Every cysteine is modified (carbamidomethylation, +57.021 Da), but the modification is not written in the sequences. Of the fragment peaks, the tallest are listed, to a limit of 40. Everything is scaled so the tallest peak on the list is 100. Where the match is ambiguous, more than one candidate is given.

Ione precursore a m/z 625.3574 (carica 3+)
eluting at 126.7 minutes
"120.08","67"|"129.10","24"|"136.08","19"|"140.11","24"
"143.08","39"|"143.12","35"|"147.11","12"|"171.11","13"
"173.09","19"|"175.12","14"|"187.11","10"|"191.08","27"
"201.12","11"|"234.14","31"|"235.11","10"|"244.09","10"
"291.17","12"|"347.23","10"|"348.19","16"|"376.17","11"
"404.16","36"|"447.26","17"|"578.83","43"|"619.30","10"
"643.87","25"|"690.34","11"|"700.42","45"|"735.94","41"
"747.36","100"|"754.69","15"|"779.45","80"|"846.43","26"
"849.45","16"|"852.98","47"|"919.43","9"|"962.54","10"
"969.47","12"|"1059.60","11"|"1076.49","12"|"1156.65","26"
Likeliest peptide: TAVYK[Propionyl]VPPFTFHVK[Propionyl]K
Confidence: 0.40
Observed mass: 1873.050 Da
Fragment assignments: 120.08 -> F immonium, 129.10 -> y1-H2O, 136.08 -> Y immonium, 147.11 -> y1, 173.09 -> b2, 447.26 -> int(VYK[Propionyl]), 578.83 -> y9++, 962.54 -> y7, 1156.65 -> y9

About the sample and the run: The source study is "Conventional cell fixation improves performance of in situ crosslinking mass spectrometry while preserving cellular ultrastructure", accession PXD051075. Species listed for the study: Escherichia coli and Homo sapiens. Recorded for this sample: strain: A549; material: cells; treatment: 4% formaldehyde fixation; dose: 1 mM labeling reagent; time: 30 min labeling; medium: Ham's F-12K with 10% FBS. Digestion protease: trypsin. The instrument was Orbitrap Eclipse, and the fragmentation method was HCD.